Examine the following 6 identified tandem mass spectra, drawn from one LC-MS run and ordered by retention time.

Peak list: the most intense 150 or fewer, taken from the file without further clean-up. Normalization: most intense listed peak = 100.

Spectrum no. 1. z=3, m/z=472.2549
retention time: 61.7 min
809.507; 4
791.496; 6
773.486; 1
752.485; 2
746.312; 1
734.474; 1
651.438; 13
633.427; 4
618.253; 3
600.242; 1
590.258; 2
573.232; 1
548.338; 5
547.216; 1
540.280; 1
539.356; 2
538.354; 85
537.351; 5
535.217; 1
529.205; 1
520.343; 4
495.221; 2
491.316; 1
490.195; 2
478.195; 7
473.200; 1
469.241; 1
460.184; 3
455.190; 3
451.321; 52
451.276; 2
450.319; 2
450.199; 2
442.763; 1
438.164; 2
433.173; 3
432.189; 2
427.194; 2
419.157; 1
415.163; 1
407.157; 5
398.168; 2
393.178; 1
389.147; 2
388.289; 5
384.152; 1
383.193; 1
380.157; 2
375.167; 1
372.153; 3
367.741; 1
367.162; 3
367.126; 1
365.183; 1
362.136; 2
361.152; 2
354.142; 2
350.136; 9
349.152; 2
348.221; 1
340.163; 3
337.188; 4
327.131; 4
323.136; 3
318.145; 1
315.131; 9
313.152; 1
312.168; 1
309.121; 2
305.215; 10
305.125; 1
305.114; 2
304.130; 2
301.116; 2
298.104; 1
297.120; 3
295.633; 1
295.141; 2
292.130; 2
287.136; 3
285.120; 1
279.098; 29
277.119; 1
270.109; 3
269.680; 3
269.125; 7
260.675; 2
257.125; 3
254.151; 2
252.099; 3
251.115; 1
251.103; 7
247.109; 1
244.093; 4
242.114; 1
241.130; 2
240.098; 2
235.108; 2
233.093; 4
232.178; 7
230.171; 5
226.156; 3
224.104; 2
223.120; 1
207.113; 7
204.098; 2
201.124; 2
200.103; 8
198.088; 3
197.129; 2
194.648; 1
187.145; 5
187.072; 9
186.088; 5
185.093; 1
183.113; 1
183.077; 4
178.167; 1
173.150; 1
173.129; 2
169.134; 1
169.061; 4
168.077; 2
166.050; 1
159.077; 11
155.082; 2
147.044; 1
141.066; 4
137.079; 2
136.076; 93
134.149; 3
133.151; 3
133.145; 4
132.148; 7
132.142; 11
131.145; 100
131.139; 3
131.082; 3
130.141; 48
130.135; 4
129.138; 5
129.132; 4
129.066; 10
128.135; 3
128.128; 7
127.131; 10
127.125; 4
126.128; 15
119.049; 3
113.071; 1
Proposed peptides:
1. GAYDAQGTLSK(tmtpro) - 0.99
Bond coverage: 8 of 10
Fragment matches:
126.128 → reporter
127.125 → reporter
127.131 → reporter
128.128 → reporter
128.135 → reporter
129.132 → reporter
129.138 → reporter
130.135 → reporter
130.141 → reporter
131.082 → int. GT-CO
131.139 → reporter
131.145 → reporter
132.142 → reporter
132.148 → reporter
133.145 → reporter
133.151 → reporter
134.149 → reporter
136.076 → Y immonium
137.079 → Y immonium isotope
141.066 → int. GT-H2O
159.077 → int. GT
173.129 → int. LS-CO
183.113 → int. LS-H2O
186.088 → int. QG
187.072 → int. DA
200.103 → int. AQ
201.124 → int. LS
207.113 → int. AY-CO
235.108 → int. AY
251.103 → int. YD-CO
257.125 → int. AQG
260.675 → y2-H2O++
269.125 → int. QGT-H2O
269.680 → y2++
279.098 → int. YD
287.136 → int. QGT
292.130 → b3
305.215 → intact tag
315.131 → int. DAQ
350.136 → int. AYD
367.741 → y4-H2O++
372.153 → int. DAQG
389.147 → b4-H2O
407.157 → b4
450.199 → a5
451.321 → y1
460.184 → b5-H2O
478.195 → b5
520.343 → y2-H2O
538.354 → y2
539.356 → y2 isotope
633.427 → y3-H2O
651.438 → y3
734.474 → y4-H2O
746.312 → b8-H2O
752.485 → y4
791.496 → y5-H2O
809.507 → y5

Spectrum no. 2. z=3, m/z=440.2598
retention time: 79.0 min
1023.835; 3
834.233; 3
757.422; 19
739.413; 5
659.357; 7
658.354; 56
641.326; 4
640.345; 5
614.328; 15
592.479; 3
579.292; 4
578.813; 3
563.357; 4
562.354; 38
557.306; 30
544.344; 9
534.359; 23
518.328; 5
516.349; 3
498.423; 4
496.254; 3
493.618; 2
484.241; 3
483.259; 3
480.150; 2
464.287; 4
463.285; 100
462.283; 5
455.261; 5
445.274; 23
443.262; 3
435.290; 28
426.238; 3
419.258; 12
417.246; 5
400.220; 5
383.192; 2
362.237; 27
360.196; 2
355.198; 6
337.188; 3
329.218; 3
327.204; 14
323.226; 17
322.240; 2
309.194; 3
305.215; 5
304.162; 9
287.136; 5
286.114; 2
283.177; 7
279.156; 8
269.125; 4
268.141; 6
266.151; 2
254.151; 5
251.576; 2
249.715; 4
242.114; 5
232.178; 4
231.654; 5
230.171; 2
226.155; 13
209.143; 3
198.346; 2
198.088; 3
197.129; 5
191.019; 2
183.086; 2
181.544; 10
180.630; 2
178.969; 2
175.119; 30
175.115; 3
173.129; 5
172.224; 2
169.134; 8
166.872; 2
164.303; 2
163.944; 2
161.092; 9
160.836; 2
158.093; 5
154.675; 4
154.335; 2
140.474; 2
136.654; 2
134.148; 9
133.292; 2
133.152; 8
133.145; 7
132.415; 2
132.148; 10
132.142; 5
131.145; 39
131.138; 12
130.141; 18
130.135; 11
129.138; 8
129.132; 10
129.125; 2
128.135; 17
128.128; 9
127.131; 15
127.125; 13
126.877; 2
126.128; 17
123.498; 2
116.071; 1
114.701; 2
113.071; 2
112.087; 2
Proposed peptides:
1. (tmtpro)-GTVVTGT(-h2o)LER - 0.90
Bond coverage: 8 of 9
Species: Mus musculus
Fragment matches:
112.087 → R-NH3 immonium
126.128 → reporter
127.125 → reporter
127.131 → reporter
128.128 → reporter
128.135 → reporter
129.125 → reporter
129.132 → reporter
129.138 → reporter
130.135 → reporter
130.141 → reporter
131.138 → reporter
131.145 → reporter
132.142 → reporter
132.148 → reporter
133.145 → reporter
133.152 → reporter
134.148 → reporter
158.093 → y1-NH3
169.134 → int. T(-h2o)L-CO
175.119 → y1
197.129 → int. T(-h2o)L
242.114 → int. TGT(-h2o)
254.151 → int. GT(-h2o)L
279.156 → y5++
287.136 → y2-NH3
304.162 → y2
305.215 → intact tag
355.198 → int. TGT(-h2o)L
362.237 → b1
383.192 → int. GT(-h2o)LE
400.220 → y3-NH3
417.246 → y3
435.290 → a2
445.274 → b2-H2O
463.285 → b2
464.287 → b2 isotope
483.259 → y4-NH3
534.359 → a3
544.344 → b3-H2O
557.306 → y5
562.354 → b3
563.357 → b3 isotope
640.345 → y6-H2O
641.326 → y6-NH3
658.354 → y6
659.357 → y6 isotope
739.413 → y7-H2O
757.422 → y7

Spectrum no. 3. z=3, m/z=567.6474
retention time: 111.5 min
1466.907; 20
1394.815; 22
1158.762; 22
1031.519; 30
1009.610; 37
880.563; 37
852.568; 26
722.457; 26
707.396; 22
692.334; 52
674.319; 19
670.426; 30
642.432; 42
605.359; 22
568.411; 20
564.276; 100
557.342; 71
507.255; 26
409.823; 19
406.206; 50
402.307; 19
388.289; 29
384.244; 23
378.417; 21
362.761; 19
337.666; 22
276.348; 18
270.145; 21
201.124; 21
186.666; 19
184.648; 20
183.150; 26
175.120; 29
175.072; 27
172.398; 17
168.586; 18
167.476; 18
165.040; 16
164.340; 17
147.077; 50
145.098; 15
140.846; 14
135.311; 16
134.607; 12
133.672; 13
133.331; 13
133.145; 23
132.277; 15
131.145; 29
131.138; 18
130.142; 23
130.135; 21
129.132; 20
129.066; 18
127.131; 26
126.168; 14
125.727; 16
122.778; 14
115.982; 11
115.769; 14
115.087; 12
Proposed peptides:
1. SSLLRLPLEQGTGSSR - 0.99
Bond coverage: 11 of 15
Species: Mus musculus
Fragment matches:
127.131 → reporter
129.132 → reporter
130.135 → reporter
130.142 → reporter
131.138 → reporter
131.145 → reporter
133.145 → reporter
147.077 → a2
175.072 → b2
175.120 → y1
201.124 → int. SL
270.145 → b3-H2O
337.666 → y7-H2O++
384.244 → b7++
406.206 → y4
507.255 → y5
557.342 → b5
564.276 → y6
642.432 → a6
670.426 → b6
674.319 → y7-H2O
692.334 → y7
707.396 → y13++
852.568 → a8
880.563 → b8
1009.610 → b9
1031.519 → y10

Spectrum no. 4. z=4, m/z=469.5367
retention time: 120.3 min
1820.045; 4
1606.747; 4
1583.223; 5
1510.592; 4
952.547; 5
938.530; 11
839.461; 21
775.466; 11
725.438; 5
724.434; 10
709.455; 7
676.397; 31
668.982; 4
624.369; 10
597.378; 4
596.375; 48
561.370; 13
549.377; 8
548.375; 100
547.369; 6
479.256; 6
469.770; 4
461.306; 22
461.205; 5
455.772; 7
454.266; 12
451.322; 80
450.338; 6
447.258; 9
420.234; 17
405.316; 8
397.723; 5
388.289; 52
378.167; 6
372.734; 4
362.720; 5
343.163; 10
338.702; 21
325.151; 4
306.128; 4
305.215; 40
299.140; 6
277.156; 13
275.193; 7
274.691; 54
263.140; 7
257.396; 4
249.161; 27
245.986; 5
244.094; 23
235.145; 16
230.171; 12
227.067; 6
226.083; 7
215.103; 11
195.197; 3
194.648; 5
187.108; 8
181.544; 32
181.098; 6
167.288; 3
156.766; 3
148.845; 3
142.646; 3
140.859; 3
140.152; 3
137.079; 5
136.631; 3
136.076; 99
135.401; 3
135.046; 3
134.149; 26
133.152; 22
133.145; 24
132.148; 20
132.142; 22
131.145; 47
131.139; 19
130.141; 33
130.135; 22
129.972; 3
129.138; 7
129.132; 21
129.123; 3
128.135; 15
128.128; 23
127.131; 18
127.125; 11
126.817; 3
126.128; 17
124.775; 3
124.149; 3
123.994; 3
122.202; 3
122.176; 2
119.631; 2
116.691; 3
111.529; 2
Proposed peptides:
1. YK(tmtpro)QDVYLLPK(tmtpro) - 0.99
Bond coverage: 6 of 9
Fragment matches:
126.128 → reporter
127.125 → reporter
127.131 → reporter
128.128 → reporter
128.135 → reporter
129.132 → reporter
129.138 → reporter
130.135 → reporter
130.141 → reporter
131.139 → reporter
131.145 → reporter
132.142 → reporter
132.148 → reporter
133.145 → reporter
133.152 → reporter
134.149 → reporter
136.076 → Y immonium
137.079 → Y immonium isotope
187.108 → int. DV-CO
215.103 → int. DV
235.145 → int. VY-CO
244.094 → int. QD
249.161 → int. YL-CO
263.140 → int. VY
274.691 → y2++
275.193 → y2++ isotope
277.156 → int. YL
305.215 → intact tag
343.163 → int. QDV
362.720 → b3++
378.167 → int. DVY
420.234 → b4++
451.322 → y1
548.375 → y2
549.377 → y2 isotope
561.370 → int. K(tmtpro)Q
596.375 → b2
597.378 → b2 isotope
676.397 → int. K(tmtpro)QD
724.434 → b3
725.438 → b3 isotope
775.466 → int. K(tmtpro)QDV
839.461 → b4
938.530 → b5

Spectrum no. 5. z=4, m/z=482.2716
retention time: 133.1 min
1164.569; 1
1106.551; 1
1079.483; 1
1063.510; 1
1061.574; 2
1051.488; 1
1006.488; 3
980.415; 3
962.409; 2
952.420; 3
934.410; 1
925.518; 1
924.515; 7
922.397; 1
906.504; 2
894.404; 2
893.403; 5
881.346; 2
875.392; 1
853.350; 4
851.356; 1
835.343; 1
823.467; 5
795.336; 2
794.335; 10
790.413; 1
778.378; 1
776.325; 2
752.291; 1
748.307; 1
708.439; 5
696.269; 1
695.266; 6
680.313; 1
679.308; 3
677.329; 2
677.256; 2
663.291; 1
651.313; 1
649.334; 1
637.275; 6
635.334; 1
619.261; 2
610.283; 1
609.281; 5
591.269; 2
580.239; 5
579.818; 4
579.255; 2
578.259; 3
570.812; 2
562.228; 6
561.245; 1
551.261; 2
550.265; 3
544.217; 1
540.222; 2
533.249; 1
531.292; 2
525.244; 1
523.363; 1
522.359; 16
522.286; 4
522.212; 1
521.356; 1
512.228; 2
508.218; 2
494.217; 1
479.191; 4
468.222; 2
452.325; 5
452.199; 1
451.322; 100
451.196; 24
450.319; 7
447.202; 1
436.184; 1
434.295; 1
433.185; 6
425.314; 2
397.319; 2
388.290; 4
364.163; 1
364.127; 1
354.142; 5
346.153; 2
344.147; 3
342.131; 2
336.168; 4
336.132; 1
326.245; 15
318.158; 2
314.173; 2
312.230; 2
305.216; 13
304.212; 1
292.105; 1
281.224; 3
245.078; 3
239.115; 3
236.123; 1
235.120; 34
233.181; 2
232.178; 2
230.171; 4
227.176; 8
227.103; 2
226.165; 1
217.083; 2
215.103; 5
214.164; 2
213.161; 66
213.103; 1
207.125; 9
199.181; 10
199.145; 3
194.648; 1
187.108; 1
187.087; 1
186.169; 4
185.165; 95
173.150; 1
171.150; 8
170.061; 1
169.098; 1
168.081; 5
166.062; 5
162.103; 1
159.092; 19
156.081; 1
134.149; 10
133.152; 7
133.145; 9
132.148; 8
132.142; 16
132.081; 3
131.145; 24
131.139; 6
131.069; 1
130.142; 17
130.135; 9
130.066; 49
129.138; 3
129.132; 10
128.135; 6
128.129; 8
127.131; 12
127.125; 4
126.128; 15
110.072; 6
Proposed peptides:
1. VLLVVDEPHTDWAK(tmtpro) - 0.99
Bond coverage: 10 of 13
Species: Mus musculus
Fragment matches:
110.072 → H immonium
126.128 → reporter
127.125 → reporter
127.131 → reporter
128.129 → reporter
128.135 → reporter
129.132 → reporter
129.138 → reporter
130.135 → reporter
130.142 → reporter
131.139 → reporter
131.145 → reporter
132.142 → reporter
132.148 → reporter
133.145 → reporter
133.152 → reporter
134.149 → reporter
159.092 → W immonium
171.150 → int. VV-CO
185.165 → a2
186.169 → a2 isotope
187.108 → int. VD-CO
199.145 → int. VV
199.181 → int. LL-CO
207.125 → int. PH-CO
213.161 → b2
214.164 → b2 isotope
215.103 → int. VD
217.083 → int. TD
226.165 → y1++
227.103 → int. EP
227.176 → int. LL
235.120 → int. PH
236.123 → int. PH isotope
239.115 → int. HT
245.078 → int. DE
305.216 → intact tag
312.230 → int. LVV
314.173 → int. VVD
318.158 → int. PHT-H2O
326.245 → b3
336.132 → int. HTD-H2O
336.168 → int. PHT
342.131 → int. DEP
344.147 → int. VDE
346.153 → int. EPH-H2O
354.142 → int. HTD
364.163 → int. EPH
397.319 → a4
425.314 → b4
434.295 → y1-NH3
451.196 → int. PHTD
451.322 → y1
452.199 → int. PHTD isotope
452.325 → y1 isotope
479.191 → int. DEPH
522.286 → y6-H2O++
522.359 → y2
523.363 → y2 isotope
531.292 → y6++
540.222 → int. HTDW
570.812 → y7-H2O++
579.818 → y7++
635.334 → y8-H2O++
637.275 → int. PHTDW
708.439 → y3
823.467 → y4
906.504 → y5-H2O
924.515 → y5
925.518 → y5 isotope
1061.574 → y6

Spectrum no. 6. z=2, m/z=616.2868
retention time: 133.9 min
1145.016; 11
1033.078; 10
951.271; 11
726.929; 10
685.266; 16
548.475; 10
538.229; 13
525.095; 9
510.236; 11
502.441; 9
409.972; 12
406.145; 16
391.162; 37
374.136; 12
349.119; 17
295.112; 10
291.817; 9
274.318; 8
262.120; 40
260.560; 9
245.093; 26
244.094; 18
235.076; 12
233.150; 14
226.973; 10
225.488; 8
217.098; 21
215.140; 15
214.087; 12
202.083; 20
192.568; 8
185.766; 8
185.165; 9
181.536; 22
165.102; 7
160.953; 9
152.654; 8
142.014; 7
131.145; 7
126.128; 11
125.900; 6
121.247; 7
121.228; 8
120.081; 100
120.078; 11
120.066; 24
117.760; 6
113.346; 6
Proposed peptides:
1. FNEFM(ox)SNILT - 0.99
Bond coverage: 6 of 9
Species: Mus musculus
Fragment matches:
120.066 → y1
120.081 → F immonium
126.128 → reporter
131.145 → reporter
202.083 → int. SN
215.140 → y2-H2O
233.150 → y2
235.076 → int. M(ox)S
244.094 → int. NE
245.093 → b2-NH3
262.120 → b2
295.112 → int. FM(ox)
349.119 → int. M(ox)SN
374.136 → b3-NH3
391.162 → b3
510.236 → a4
538.229 → b4
685.266 → b5

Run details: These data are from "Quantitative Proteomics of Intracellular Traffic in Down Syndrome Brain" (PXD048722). Derived from Mus musculus. Experimental condition: strain: Ts65Dn x B6C3F1 offspring; material: cerebral cortex synaptic fraction; extract: Triton-insoluble synaptic fraction. The peptides result from digestion with trypsin. Acquisition was done on Orbitrap Fusion.